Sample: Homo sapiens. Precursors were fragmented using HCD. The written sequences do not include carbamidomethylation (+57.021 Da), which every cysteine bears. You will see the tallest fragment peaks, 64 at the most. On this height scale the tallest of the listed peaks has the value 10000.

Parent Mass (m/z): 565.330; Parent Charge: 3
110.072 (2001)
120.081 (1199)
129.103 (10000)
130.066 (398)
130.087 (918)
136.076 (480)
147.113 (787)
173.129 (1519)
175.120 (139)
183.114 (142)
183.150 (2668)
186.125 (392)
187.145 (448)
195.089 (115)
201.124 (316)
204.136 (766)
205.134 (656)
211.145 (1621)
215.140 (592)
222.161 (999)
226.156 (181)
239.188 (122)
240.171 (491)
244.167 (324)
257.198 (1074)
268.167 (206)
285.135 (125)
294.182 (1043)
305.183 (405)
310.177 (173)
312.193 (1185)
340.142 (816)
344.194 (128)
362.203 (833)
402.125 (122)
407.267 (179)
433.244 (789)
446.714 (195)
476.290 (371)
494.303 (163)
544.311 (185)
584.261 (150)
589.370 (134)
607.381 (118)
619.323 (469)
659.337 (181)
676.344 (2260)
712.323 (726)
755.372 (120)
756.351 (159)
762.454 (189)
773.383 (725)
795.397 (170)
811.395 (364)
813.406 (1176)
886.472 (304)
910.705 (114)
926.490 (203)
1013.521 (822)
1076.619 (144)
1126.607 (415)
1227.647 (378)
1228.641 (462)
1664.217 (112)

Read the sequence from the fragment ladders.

Since the precursor at m/z 565.330 has charge 3+, its neutral mass is 1692.968 Da.

y series from the C-terminal end, starting value H2O + H+ (19.018):
y1 147.113: +128.095 = K
y2 204.136: +57.023 = G
y3 305.183: +101.047 = T
y4 362.203: +57.020 = G
y5 433.244: +71.041 = A
y6 619.323: +186.079 = W
y7 676.344: +57.021 = G
y8 813.406: +137.062 = H
y9 926.490: +113.084 = L/I
y10 1013.521: +87.031 = S
y11 1126.607: +113.086 = L/I
y12 1227.647: +101.040 = T
Interval from the last y ion to the full peptide (MH+): 466.33 = an unassigned stretch

Sequence with mass gaps: [gap 466.33]TLSLHGWAGTGK. Each L may be isoleucine.

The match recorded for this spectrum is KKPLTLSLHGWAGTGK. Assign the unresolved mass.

- KKPL: calculated 466.327, observed 466.33
Its calculated mass is 1692.968 Da, and the precursor gives 1692.968.

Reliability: very high
Assignments: [(147.113, "y1"), (204.136, "y2"), (305.183, "y3"), (362.203, "y4"), (433.244, "y5"), (619.323, "y6"), (676.344, "y7"), (813.406, "y8"), (926.490, "y9"), (1013.521, "y10"), (1126.607, "y11"), (1227.647, "y12"), (257.198, "b2"), (129.103, "b2++"), (130.087, "y1-NH3"), (186.125, "y2-H2O"), (344.194, "y4-H2O"), (795.397, "y8-H2O"), (239.188, "b2-H2O"), (240.171, "b2-NH3"), (173.129, "LS-CO internal"), (183.114, "LS-H2O internal"), (183.150, "PL-CO internal"), (187.145, "LT-CO internal"), (195.089, "HG internal"), (201.124, "LS internal"), (211.145, "PL internal"), (215.140, "LT internal"), (226.156, "KP internal"), (294.182, "PLT-H2O internal"), (312.193, "PLT internal"), (110.072, "imm H"), (1228.641, "y12 isotope")]